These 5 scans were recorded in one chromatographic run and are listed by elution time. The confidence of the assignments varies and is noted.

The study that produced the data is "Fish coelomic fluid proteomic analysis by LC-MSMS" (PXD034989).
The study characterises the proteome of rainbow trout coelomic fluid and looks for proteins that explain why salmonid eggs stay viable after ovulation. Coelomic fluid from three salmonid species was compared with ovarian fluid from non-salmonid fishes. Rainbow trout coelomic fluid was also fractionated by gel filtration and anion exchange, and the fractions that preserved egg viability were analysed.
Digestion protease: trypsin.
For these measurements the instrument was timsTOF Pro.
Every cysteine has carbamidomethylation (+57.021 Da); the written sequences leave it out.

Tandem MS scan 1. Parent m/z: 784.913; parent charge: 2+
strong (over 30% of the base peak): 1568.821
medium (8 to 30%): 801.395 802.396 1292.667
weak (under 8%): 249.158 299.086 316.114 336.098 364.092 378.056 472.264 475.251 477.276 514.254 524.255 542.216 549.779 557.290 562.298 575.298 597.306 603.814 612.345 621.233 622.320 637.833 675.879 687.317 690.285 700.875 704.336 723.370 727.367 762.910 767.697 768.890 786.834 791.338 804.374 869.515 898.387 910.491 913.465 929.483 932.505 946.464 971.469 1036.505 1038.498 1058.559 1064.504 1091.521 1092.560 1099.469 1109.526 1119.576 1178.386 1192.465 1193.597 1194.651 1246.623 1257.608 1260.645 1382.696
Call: YIVTYKPEEGELK
ID confidence: firm, 99%
Competing matches: -
Calculated mass: 1567.8134 Da
Matched intensity: 59%
Backbone bonds with an ion: 7 of 12
Source protein: Collagen alpha-1(XII) chain (COL12A1, A0A674EQC0)
Location: 1589-1601
Neutral mass: 1567.811 Da
Fragment annotation:
- 249.158: a2
- 316.114: int(EEG)
- 477.276: b4
- 557.290: y5-H2O
- 575.298: y5
- 597.306: y10++
- 622.320: b5-H2O
- 637.833: y11-H2O++
- 687.317: y6-NH3
- 704.336: y6
- 801.395: y7
- 929.483: y8
- 1092.560: y9
- 1193.597: y10
- 1292.667: y11
- 1568.821: parent

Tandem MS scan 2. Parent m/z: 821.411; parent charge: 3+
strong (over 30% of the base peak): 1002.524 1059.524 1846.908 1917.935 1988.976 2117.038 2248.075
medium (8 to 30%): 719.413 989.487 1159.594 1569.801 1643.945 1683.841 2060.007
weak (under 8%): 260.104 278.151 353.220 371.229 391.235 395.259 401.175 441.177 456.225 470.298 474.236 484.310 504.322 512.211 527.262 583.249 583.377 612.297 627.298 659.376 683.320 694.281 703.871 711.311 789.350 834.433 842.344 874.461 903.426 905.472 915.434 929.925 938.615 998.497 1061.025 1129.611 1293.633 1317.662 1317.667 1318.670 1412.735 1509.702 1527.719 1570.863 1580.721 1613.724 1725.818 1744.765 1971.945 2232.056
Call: TLMGAAAYNYIM[Oxidation]KP[Oxidation]ADSGALIMK
ID confidence: firm, 99%
Competing matches: -
Calculated mass: 2461.2055 Da
Matched intensity: 60%
Backbone bonds with an ion: 16 of 22
Neutral mass: 2461.211 Da
Fragment annotation:
- 260.104: int(MGA)
- 278.151: y2
- 391.235: y3
- 441.177: int(YNY)
- 456.225: b5-H2O
- 474.236: b5
- 504.322: y4
- 512.211: int(AYNY)
- 527.262: b6-H2O
- 703.871: y13++
- 719.413: y7
- 834.433: y8
- 905.472: y9
- 915.434: y16-NH3++
- 1293.633: y12
- 1569.801: y14
- 1683.841: y15
- 1725.818: b16-H2O
- 1846.908: y16
- 1917.935: y17
- 1971.945: y18-NH3
- 1988.976: y18
- 2060.007: y19
- 2117.038: y20
- 2248.075: y21

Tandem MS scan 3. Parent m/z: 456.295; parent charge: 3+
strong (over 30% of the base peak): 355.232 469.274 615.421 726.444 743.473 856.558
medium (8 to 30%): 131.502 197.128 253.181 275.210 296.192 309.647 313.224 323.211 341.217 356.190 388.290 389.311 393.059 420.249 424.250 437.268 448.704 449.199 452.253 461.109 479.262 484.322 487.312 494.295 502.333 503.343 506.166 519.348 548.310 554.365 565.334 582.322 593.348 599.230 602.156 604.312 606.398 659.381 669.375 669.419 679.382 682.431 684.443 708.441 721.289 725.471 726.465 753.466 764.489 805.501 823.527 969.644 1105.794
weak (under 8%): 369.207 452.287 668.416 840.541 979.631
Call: GILNILQLNIKK
ID confidence: tentative, 45%
Competing matches: GILNILQLNLKK, tentative, 45%
Mass alone cannot separate the I and L versions.
Neutral mass: 1365.863 Da
Fragment annotation for the leading candidate:
- 275.210: y2
- 341.217: int(ILN)
- 355.232: int(ILQ)
- 356.190: int(QLN)
- 388.290: y3
- 469.274: int(NILQ)
- 484.322: y4-H2O
- 494.295: b5-NH3
- 502.333: y4
- 606.398: b6-H2O
- 615.421: y5
- 726.444: y6-NH3
- 743.473: y6
- 856.558: y7
- 969.644: y8

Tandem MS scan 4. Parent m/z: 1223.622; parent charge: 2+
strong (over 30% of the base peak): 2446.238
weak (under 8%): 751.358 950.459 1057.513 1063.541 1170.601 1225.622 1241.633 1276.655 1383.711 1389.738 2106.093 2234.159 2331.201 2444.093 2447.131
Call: DPQPAELAQLAAALPIEEDQQAK
ID confidence: good, 90%
Competing matches: -
Calculated mass: 2445.2387 Da
Matched intensity: 96%
Backbone bonds with an ion: 9 of 22
Neutral mass: 2445.229 Da
Fragment annotation:
- 751.358: b7
- 950.459: b9
- 1057.513: y9
- 1063.541: b10
- 1170.601: y10
- 1241.633: y11
- 1276.655: b13
- 1383.711: y13
- 1389.738: b14
- 2106.093: y20
- 2234.159: y21
- 2331.201: y22
- 2446.238: parent

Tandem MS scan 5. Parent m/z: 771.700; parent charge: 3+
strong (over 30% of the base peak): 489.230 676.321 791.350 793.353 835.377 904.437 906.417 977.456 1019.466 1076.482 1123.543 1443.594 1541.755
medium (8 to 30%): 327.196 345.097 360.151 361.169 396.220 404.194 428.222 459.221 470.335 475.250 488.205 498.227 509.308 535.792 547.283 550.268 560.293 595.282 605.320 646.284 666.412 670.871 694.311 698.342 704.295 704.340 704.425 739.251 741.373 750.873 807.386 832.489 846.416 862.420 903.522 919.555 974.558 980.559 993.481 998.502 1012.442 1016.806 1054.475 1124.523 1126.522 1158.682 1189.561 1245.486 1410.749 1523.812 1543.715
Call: MPASFGMIAAFLGDLDNSDGVGK
ID confidence: good, 90%
Competing matches: -
Calculated mass: 2312.0817 Da
Matched intensity: 42%
Backbone bonds with an ion: 10 of 22
Neutral mass: 2312.078 Da
Fragment annotation:
- 475.250: y5
- 595.282: y12++
- 676.321: y7
- 704.295: b7-H2O
- 704.340: y14++
- 791.350: y8
- 807.386: a8
- 835.377: b8
- 904.437: y9
- 906.417: b9
- 977.456: b10
- 1019.466: y10
- 1076.482: y11
- 1124.523: b11
- 1189.561: y12